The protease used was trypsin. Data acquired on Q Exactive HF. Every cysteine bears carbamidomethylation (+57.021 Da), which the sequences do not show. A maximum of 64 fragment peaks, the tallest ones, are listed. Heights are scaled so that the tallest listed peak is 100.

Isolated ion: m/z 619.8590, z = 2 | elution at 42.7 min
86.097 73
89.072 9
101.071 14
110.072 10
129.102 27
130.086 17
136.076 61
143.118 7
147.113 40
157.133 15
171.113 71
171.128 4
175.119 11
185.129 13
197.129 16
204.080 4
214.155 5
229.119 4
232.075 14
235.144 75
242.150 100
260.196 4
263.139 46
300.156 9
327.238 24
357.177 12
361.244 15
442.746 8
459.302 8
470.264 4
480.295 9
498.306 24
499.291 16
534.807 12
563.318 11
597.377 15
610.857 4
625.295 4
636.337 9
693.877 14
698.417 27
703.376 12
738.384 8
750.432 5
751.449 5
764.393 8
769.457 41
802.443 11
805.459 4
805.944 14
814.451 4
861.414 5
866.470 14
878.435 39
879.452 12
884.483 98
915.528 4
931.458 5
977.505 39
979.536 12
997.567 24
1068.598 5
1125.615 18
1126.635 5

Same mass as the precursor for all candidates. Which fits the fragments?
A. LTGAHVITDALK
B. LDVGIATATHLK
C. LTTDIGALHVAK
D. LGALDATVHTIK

D: LGALDATVHTIK. Number of matched b and y ions: 5 for A, 7 for B, 3 for C and 19 for D.

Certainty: 0.99
Fragment matches: 147.113 y1 | 260.196 y2 | 361.244 y3 | 498.306 y4 | 597.377 y5 | 698.417 y6 | 769.457 y7 | 884.483 y8 | 442.746 y8^2 | 997.567 y9 | 499.291 y9^2 | 1068.598 y10 | 534.807 y10^2 | 1125.615 y11 | 563.318 y11^2 | 171.113 b2 | 242.150 b3 | 470.264 b5 | 979.536 b10 | 129.102 y1-H2O | 130.086 y1-NH3 | 480.295 y4-H2O | 751.449 y7-H2O | 866.470 y8-H2O | 143.118 a2 | 214.155 a3 | 610.857 prec-H2O^2 | 157.133 AL-CO internal | 185.129 AL internal | 229.119 LD internal | 300.156 ALD internal | 357.177 GALD internal | 86.097 immonium L/I | 110.072 immonium H
Apparently also in the isolation window: VYVNQDQFVK [z=2] - 263.139 b2 | 636.337 y5 | 764.393 y6 | 878.435 y7 | 977.505 y8